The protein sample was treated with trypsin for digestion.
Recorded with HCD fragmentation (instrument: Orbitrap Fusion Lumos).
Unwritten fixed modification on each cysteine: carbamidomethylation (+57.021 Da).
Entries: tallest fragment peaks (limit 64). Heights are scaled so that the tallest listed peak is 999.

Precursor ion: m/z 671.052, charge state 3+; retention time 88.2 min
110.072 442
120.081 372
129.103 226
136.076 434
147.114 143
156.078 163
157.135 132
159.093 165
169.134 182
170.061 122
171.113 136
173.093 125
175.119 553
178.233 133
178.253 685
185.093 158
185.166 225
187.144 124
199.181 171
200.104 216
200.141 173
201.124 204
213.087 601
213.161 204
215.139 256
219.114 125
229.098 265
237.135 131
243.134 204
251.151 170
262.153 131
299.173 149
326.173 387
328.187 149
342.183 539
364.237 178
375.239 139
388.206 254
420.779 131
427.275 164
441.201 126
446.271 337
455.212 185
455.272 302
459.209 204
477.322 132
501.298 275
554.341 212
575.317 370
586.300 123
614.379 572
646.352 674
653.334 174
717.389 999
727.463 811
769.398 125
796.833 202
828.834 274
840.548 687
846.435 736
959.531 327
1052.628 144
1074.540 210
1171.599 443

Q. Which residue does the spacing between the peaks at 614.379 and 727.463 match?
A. The difference is 113.084, which corresponds to leucine or isoleucine (L/I), residue mass 113.084.

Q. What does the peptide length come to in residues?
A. Residue count: 18.

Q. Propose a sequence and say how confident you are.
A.
* IHHLILLPDLEAAEALSR | 99%

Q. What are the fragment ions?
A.
- y(7), 717.39
- b(6), 727.46
- y(8), 846.44
- b(7), 840.55
- y(6), 646.35
- internal-PD, 213.09
- b(5), 614.38
- y(1), 175.12
- y(11), 1171.60
- immonium H, 110.07
- internal-LPD, 326.17
- y(5), 575.32
- y(4), 446.27
- y(9), 959.53
- b(4), 501.30
- internal-LE-CO, 215.14
- b(3), 388.21
- y(10), 1074.54
- internal-LS, 201.12
- internal-LE, 243.13
- internal-PDLE, 455.21
- b(6)++, 364.24
- b(2), 251.15
- internal-PD-CO, 185.09
- b(9), 1052.63
- y(3), 375.24
- internal-HLIL, 477.32
- b(7)++, 420.78
- y(2), 262.15
- y(11)++, 586.30

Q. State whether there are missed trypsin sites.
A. Count: 0.